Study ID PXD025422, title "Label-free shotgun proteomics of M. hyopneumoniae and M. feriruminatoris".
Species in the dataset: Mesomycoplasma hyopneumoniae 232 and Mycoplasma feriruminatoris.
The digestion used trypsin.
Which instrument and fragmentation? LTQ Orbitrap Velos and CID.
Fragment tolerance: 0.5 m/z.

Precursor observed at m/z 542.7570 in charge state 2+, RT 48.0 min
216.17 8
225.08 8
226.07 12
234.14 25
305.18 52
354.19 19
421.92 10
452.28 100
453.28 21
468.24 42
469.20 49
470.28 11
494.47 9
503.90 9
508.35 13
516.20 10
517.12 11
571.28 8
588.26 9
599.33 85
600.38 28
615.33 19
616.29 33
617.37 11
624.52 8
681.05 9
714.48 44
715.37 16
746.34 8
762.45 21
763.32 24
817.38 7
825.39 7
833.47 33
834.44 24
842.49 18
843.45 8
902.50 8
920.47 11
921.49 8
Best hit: QNQDFFASK (secure)
Modifications: none
Elemental formula: C48H69N13O16
Calculated monoisotopic mass: 1083.4985 Da
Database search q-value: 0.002
From protein: Endo-1,4-beta-glucanase (celM, Q601F0)
Organism: Mesomycoplasma hyopneumoniae
Peak assignments:
y2-H2O 216.17
b2-H2O 225.08
b2-NH3 226.07
y2 234.14
y3 305.18
b3-NH3 354.19
y7^2 421.92
y4 452.28
y4 13C 453.28
b4-H2O 468.24
b4-NH3 469.20
b4-NH3 13C 470.28
y5 599.33
y5 13C 600.38
b5-H2O 615.33
b5-NH3 616.29
b5-NH3 13C 617.37
y6 714.48
y6 13C 715.37
b6-NH3 763.32
y7-NH3 825.39
b7-H2O 833.47
y7 842.49
y7 13C 843.45
b8-H2O 920.47